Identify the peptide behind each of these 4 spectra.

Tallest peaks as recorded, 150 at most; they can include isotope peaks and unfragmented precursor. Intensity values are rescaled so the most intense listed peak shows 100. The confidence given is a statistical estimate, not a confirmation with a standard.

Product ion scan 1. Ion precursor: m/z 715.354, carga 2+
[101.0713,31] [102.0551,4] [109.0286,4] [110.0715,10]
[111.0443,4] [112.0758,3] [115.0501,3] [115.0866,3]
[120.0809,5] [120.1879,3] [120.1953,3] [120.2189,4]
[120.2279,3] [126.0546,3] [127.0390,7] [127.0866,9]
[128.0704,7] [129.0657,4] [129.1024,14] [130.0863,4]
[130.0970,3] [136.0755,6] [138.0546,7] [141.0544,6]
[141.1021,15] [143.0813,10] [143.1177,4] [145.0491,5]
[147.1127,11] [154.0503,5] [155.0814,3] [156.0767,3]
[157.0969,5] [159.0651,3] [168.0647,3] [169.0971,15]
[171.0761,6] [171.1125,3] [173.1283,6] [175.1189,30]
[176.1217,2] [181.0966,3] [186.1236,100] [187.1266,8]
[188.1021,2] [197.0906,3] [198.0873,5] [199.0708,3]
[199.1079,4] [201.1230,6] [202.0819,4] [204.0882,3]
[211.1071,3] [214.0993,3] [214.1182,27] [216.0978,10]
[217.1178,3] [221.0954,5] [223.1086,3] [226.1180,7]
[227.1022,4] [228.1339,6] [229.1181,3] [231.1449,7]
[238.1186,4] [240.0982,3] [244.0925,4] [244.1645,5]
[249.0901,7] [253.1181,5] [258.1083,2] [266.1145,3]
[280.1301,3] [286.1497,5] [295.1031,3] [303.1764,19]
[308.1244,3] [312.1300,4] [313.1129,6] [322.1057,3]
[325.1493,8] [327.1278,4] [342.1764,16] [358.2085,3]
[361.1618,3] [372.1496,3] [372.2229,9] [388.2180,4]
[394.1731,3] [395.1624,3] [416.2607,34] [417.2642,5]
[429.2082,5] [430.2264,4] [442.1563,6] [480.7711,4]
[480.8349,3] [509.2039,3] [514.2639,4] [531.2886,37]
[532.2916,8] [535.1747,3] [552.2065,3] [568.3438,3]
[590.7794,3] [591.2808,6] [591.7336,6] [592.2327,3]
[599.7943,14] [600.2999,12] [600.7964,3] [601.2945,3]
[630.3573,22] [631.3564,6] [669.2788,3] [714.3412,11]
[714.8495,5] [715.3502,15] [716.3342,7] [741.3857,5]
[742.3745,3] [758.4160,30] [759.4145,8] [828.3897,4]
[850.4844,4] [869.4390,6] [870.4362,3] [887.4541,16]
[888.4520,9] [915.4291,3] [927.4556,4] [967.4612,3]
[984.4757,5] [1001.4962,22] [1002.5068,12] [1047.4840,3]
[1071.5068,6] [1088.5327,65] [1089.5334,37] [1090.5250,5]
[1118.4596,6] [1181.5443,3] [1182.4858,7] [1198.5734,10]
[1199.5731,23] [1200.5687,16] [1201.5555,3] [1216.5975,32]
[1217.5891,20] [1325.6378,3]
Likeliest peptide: NVQSNEQVDIQR
Confidence: 99%
Formula: C57H96N20O23
Calculated mass: 1428.6957 Da
Observed mass: 1428.693 Da
Annotated peaks:
- 186.12: a(2)+
- 1088.53: y(9)+
- 531.29: y(4)+
- 1089.53: y(9)+ 13C
- 416.26: y(3)+
- 1216.60: y(10)+
- 101.07: imm(Q)
- 175.12: y(1)+
- 758.42: y(6)+
- 214.12: b(2)+
- 1199.57: y(10)-NH3+
- 1001.50: y(8)+
- 630.36: y(5)+
- 303.18: y(2)+
- 342.18: b(3)+
- 1200.57: y(10)-NH3+ 13C
- 887.45: y(7)+
- 715.35: precursor++
- 599.79: y(10)-H2O++
- 1002.51: y(8)+ 13C
- 600.30: y(10)-H2O++ 13C
- 216.10: int. QS
- 1198.57: y(10)-H2O+
- 888.45: y(7)+ 13C
- 532.29: y(4)+ 13C
- 325.15: b(3)-NH3+
- 759.41: y(6)+ 13C
- 187.13: a(2)+ 13C
- 869.44: y(7)-H2O+
- 201.12: int. DI-CO
- 1071.51: y(9)-NH3+
- 228.13: int. VQ
- 631.36: y(5)+ 13C
- 984.48: y(8)-NH3+
- 286.15: y(2)-NH3+
- 417.26: y(3)+ 13C
- 429.21: b(4)+
- 741.39: y(6)-NH3+
- 198.09: int. QS-H2O
- 244.09: int. NE
- 514.26: y(4)-NH3+
- 102.06: imm(E)
- 202.08: int. SN
- 229.12: int. DI
- 870.44: y(7)-H2O+ 13C
- 372.15: int. NEQ
- 601.29: y(10)-H2O++ 13C3
- 240.10: int. EQ-H2O
- 197.09: b(2)-NH3+
- 600.80: y(10)-H2O++ 13C2
- 188.10: int. QS-CO
- 176.12: y(1)+ 13C
- 258.11: int. EQ

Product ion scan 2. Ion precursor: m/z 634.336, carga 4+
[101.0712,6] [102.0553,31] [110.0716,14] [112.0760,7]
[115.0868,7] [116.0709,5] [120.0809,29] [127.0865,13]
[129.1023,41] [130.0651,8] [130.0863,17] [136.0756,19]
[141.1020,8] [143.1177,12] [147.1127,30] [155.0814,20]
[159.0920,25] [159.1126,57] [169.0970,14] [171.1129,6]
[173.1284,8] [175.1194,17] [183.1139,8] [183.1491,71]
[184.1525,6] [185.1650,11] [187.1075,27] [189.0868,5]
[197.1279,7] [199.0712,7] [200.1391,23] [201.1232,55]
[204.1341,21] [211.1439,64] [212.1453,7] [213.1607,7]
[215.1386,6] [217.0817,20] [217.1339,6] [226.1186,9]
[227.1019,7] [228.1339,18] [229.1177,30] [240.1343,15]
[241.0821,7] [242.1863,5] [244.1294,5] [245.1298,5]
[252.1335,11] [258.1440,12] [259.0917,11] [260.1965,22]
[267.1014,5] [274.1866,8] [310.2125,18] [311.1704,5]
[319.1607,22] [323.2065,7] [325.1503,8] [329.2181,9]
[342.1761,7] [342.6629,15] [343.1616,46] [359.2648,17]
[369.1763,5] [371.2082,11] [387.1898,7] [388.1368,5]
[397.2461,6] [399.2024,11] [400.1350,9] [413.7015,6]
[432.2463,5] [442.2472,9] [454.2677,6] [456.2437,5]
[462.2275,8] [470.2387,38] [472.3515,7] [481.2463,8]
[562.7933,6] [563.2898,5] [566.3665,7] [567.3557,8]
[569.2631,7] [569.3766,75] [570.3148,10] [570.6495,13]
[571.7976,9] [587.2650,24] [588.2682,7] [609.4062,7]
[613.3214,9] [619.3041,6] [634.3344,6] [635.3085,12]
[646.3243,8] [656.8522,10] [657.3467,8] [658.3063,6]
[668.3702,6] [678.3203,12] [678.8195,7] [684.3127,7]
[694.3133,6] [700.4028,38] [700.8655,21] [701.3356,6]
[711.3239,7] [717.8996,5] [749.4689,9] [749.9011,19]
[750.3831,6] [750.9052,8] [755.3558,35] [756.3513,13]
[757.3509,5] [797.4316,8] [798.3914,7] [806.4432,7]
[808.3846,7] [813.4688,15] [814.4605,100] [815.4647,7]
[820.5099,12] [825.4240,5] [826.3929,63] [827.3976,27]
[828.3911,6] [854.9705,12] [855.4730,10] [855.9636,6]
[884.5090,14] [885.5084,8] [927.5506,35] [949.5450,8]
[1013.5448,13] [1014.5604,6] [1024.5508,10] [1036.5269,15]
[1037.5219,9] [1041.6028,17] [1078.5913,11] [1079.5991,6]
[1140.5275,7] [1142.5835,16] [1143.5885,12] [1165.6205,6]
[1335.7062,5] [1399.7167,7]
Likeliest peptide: AKEEEPAAPLVSGIEEAGM(+15.99)HIVLK
Confidence: 99%
Formula: C111H184N28O37S
Calculated mass: 2533.3098 Da
Observed mass: 2533.315 Da
Annotated peaks:
- 826.39: b(8)+
- 129.10: y(1)-H2O+
- 755.36: b(7)+
- 102.06: imm(E)
- 147.11: y(1)+
- 827.40: b(8)+ 13C
- 587.27: b(5)+
- 200.14: b(2)+
- 260.20: y(2)+
- 749.90: y(14)++
- 310.21: int. PLV
- 359.26: y(3)+
- 130.09: y(1)-NH3+
- 1142.58: y(10)+
- 240.13: int. PAA
- 813.47: y(7)+
- 1036.53: b(10)+
- 342.66: b(6)++
- 110.07: imm(H)
- 884.51: y(8)+
- 1013.54: y(9)+
- 570.65: y(16)+++ 13C
- 854.97: y(16)++
- 258.14: int. SGI
- 1143.59: y(10)+ 13C
- 1078.59: y(10)-CH4SO+
- 570.31: y(16)+++
- 855.47: y(16)++ 13C
- 656.85: y(12)++
- 749.47: y(7)-CH4SO+
- 1037.52: b(10)+ 13C
- 226.12: int. VSG-H2O
- 571.80: y(10)++
- 183.11: b(2)-NH3+
- 797.43: y(15)-H2O++
- 885.51: y(8)+ 13C
- 949.55: y(9)-CH4SO+
- 462.23: b(9)++
- 806.44: y(15)++
- 1399.72: y(13)+
- 472.35: y(4)+
- 609.41: y(5)+
- 684.31: b(6)+
- 808.38: b(8)-H2O+
- 588.27: b(5)+ 13C
- 569.26: b(5)-H2O+
- 387.19: int. KEE
- 562.79: y(10)-H2O++
- 397.25: int. PLVS
- 413.70: b(8)++
- 1079.60: y(10)-CH4SO+ 13C
- 454.27: int. PLVSG
- 634.33: precursor++++
- 717.90: y(14)-CH4SO++
- 244.13: int. VSG
- 242.19: y(2)-H2O+
- 369.18: b(7)-H2O++
- 311.17: b(3)-H2O+
- 563.29: y(10)-H2O++ 13C
- 388.14: int. EEE

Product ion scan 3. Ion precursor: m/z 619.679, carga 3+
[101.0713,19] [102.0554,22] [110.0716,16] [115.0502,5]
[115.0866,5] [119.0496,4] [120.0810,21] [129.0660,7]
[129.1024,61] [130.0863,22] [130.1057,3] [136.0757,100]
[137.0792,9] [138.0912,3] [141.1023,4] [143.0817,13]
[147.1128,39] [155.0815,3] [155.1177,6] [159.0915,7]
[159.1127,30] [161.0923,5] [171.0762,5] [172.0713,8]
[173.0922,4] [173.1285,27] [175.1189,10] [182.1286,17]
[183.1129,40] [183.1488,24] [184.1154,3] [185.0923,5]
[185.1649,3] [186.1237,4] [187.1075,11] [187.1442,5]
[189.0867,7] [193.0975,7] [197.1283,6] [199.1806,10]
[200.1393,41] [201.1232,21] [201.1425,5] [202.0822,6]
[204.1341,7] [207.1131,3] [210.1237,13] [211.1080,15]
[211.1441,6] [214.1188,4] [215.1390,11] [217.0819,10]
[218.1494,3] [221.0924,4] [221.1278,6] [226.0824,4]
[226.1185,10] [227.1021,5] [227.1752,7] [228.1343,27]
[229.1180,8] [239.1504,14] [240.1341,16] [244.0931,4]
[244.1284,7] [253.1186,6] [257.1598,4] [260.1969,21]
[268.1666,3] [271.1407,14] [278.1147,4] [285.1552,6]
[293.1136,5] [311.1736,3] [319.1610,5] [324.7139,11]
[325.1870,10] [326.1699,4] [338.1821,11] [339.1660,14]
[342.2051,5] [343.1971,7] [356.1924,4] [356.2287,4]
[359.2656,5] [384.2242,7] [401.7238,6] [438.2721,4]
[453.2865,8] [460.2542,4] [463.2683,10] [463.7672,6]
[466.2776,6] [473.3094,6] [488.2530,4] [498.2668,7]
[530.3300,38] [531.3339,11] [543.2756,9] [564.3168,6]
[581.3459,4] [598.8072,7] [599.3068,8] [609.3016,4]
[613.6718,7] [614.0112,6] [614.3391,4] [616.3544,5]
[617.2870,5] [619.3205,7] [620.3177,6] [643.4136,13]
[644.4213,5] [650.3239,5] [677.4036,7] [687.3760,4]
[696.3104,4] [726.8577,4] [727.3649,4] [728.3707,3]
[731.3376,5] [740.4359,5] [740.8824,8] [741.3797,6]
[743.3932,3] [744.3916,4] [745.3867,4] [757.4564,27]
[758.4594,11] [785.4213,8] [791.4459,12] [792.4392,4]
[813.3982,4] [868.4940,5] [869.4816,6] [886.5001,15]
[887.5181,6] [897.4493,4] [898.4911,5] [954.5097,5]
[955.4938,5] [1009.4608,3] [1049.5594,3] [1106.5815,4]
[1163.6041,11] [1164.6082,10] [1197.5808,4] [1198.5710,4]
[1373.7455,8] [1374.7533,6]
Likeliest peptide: QVQKPIGGYENLGNVIK
Confidence: 99%
Formula: C83H137N23O25
Calculated mass: 1856.0156 Da
Observed mass: 1856.015 Da
Annotated peaks:
- 136.08: imm(Y)
- 129.10: y(1)-H2O+
- 200.14: a(2)+
- 147.11: y(1)+
- 530.33: y(5)+
- 228.13: b(2)+
- 757.46: y(7)+
- 183.15: int. PI-CO
- 102.06: imm(E)
- 130.09: y(1)-NH3+
- 260.20: y(2)+
- 101.07: a(1)+
- 886.50: y(8)+
- 211.11: b(2)-NH3+
- 271.14: int. GNV
- 339.17: b(3)-NH3+
- 643.41: y(6)+
- 210.12: b(2)-H2O+
- 791.45: b(8)-NH3+
- 1163.60: y(11)+
- 758.46: y(7)+ 13C
- 531.33: y(5)+ 13C
- 338.18: b(3)-H2O+
- 1164.61: y(11)+ 13C
- 325.19: int. PIGG
- 137.08: imm(Y) 13C
- 740.88: b(14)-H2O++
- 599.31: b(11)-H2O++ 13C
- 172.07: int. GN
- 1373.75: y(13)+
- 193.10: int. GY-CO
- 677.40: b(6)-NH3+
- 598.81: b(11)-H2O++
- 613.67: precursor-H2O+++
- 384.22: int. LGNV
- 1374.75: y(13)+ 13C
- 466.28: b(4)-H2O+
- 211.14: int. PI
- 564.32: b(5)-NH3+
- 614.01: precursor-H2O+++ 13C
- 473.31: y(4)+
- 285.16: int. NLG
- 741.38: b(14)-H2O++ 13C
- 359.27: y(3)+
- 740.44: y(7)-NH3+
- 115.05: int. GG
- 201.14: a(2)+ 13C
- 644.42: y(6)+ 13C
- 293.11: int. YE
- 868.49: y(8)-H2O+
- 954.51: b(9)-NH3+
- 488.25: int. PIGGY
- 257.16: int. QK
- 581.35: b(5)+
- 1106.58: y(10)+
- 356.23: int. VQK
- 214.12: int. NV
- 356.19: b(3)+
- 226.08: int. EN-H2O
- 186.12: int. NV-CO
- 687.38: y(13)++
- 278.11: int. GGY
- 244.09: int. EN
- 221.09: int. GY
- 1197.58: b(11)-NH3+
- 1049.56: y(9)+
- 268.17: int. PIG
- 130.11: y(1)-H2O+ 13C

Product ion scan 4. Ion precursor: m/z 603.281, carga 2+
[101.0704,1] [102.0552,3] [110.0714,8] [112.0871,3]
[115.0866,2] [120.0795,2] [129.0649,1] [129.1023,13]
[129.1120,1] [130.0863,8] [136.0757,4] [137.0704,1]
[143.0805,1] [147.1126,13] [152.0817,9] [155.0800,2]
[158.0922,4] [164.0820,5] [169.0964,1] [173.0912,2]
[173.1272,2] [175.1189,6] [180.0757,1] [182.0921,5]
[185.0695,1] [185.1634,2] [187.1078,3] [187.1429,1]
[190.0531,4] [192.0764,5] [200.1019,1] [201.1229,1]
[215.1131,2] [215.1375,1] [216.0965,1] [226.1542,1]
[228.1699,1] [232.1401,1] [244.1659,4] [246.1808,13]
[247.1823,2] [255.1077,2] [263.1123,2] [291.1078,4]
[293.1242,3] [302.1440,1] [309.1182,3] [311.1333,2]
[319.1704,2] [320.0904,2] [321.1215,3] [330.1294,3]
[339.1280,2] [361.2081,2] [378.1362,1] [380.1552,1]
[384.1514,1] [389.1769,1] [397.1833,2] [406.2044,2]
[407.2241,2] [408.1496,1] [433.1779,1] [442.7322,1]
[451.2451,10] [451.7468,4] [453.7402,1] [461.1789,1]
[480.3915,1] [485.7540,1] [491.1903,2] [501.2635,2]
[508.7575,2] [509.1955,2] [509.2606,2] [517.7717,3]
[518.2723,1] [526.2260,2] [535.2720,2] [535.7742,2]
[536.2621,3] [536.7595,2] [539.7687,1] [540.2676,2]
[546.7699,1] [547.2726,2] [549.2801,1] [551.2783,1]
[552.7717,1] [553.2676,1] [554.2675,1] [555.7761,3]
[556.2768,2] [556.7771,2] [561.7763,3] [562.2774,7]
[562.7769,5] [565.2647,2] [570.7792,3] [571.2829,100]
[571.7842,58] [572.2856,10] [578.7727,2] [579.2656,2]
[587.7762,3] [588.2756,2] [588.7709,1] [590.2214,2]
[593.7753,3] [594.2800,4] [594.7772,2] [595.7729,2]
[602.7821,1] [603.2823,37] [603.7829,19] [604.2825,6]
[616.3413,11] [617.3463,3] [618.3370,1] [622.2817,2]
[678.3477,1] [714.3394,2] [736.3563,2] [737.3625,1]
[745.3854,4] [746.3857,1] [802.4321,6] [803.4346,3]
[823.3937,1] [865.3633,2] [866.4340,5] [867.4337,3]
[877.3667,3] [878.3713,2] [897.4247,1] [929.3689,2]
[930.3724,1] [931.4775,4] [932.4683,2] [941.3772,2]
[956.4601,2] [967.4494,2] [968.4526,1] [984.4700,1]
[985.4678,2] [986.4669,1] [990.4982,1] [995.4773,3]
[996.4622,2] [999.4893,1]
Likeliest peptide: (+42.01)-M(+15.99)DREPLSSGR
Confidence: 90%
Formula: C47H80N16O19S
Calculated mass: 1204.5506 Da
Observed mass: 1204.547 Da
Annotated peaks:
- 571.28: precursor-CH4SO++
- 571.78: precursor-CH4SO++ 13C
- 603.28: precursor++
- 603.78: precursor++ 13C
- 616.34: y(6)+
- 451.25: y(8)++
- 572.29: precursor-CH4SO++ 13C2
- 175.12: y(1)+
- 604.28: precursor++ 13C2
- 594.28: precursor-H2O++
- 451.75: y(8)++ 13C
- 190.05: b(1)+
- 158.09: y(1)-NH3+
- 745.39: y(7)+
- 112.09: imm(R-NH3)
- 102.06: imm(E)
- 617.35: y(6)+ 13C
- 594.78: precursor-H2O++ 13C
- 397.18: b(3)-CH4SO+
- 509.26: y(9)++ 13C
- 508.76: y(9)++
- 406.20: y(4)+
- 319.17: y(3)+
- 215.11: y(2)-NH3+
- 967.45: b(9)-CH4SO+
- 526.23: b(4)-CH4SO+
- 590.22: b(4)+
- 746.39: y(7)+ 13C
- 999.49: y(9)-NH3+
- 302.14: y(3)-NH3+
- 389.18: y(4)-NH3+
- 129.11: imm(R)
- 823.39: b(7)-CH4SO+
- 461.18: b(3)+
- 232.14: y(2)+
- 968.45: b(9)-CH4SO+ 13C
- 442.73: y(8)-NH3++

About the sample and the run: The sample was prepared from Drosophila melanogaster. The peptides result from digestion with trypsin. Mass spectrometer Q Exactive, fragmentation HCD.